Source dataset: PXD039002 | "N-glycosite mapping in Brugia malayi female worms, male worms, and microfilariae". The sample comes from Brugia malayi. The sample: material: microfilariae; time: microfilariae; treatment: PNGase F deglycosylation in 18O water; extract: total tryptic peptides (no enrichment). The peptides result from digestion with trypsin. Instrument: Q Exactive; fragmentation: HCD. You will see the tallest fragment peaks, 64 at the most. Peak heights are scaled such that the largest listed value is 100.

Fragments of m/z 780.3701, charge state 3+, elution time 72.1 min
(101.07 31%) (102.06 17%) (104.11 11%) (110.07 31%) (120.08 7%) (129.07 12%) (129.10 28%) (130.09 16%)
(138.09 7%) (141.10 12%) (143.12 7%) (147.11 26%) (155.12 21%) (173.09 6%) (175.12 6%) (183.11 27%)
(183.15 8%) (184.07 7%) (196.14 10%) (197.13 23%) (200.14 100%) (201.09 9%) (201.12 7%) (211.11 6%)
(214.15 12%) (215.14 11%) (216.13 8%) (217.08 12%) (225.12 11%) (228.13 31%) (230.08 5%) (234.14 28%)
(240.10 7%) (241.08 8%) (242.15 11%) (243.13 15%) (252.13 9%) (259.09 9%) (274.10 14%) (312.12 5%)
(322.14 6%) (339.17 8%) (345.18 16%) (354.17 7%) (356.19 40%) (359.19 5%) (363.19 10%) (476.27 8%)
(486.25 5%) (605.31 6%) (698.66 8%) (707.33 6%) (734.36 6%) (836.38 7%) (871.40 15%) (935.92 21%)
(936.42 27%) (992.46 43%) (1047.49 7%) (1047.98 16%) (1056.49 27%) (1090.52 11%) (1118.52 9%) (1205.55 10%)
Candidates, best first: {"NLQIEAEQAHN[Deamidated]NLEEEIESK": "90%", "NLQIEAEQAHNN[Deamidated]LEEEIESK": "10%"}
The fragments leave the site open.
Mods: deamidation on N11
Molecular formula: C97H155N27O40
Theoretical neutral mass: 2338.0925 Da
Share of listed intensity explained: 74%
Cleavages seen: 13 of 19
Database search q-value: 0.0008
Identified fragments (first sequence):
(101.07 31%)(immonium Q) (102.06 17%)(immonium E) (104.11 11%)(unknown) (110.07 31%)(immonium H) (120.08 7%)(unknown) (129.07 12%)(unknown) (129.10 28%)(y1-H2O) (130.09 16%)(y1-NH3)
(138.09 7%)(unknown) (141.10 12%)(unknown) (143.12 7%)(unknown) (147.11 26%)(y1) (155.12 21%)(unknown) (173.09 6%)(y3-H2O++) (175.12 6%)(unknown) (183.11 27%)(unknown)
(183.15 8%)(unknown) (184.07 7%)(unknown) (196.14 10%)(unknown) (197.13 23%)(unknown) (200.14 100%)(a2) (201.09 9%)(internal EA) (201.12 7%)(unknown) (211.11 6%)(b2-NH3)
(214.15 12%)(internal LQ-CO) (215.14 11%)(internal IE-CO) (216.13 8%)(y2-H2O) (217.08 12%)(internal ES) (225.12 11%)(internal IE-H2O) (228.13 31%)(b2) (230.08 5%)(internal N[Deamidated]N) (234.14 28%)(y2)
(240.10 7%)(unknown) (241.08 8%)(internal EE-H2O) (242.15 11%)(internal LQ) (243.13 15%)(internal IE) (252.13 9%)(unknown) (259.09 9%)(internal EE) (274.10 14%)(unknown) (312.12 5%)(unknown)
(322.14 6%)(unknown) (339.17 8%)(b3-NH3) (345.18 16%)(y3-H2O) (354.17 7%)(unknown) (356.19 40%)(b3) (359.19 5%)(unknown) (363.19 10%)(y3) (476.27 8%)(y4)
(486.25 5%)(unknown) (605.31 6%)(y5) (698.66 8%)(unknown) (707.33 6%)(y12++) (734.36 6%)(y6) (836.38 7%)(unknown) (871.40 15%)(y15++) (935.92 21%)(y16++)
(936.42 27%)(y16++ M+1) (992.46 43%)(y17++) (1047.49 7%)(y18-H2O++) (1047.98 16%)(y18-NH3++) (1056.49 27%)(y18++) (1090.52 11%)(y9) (1118.52 9%)(unknown) (1205.55 10%)(y10)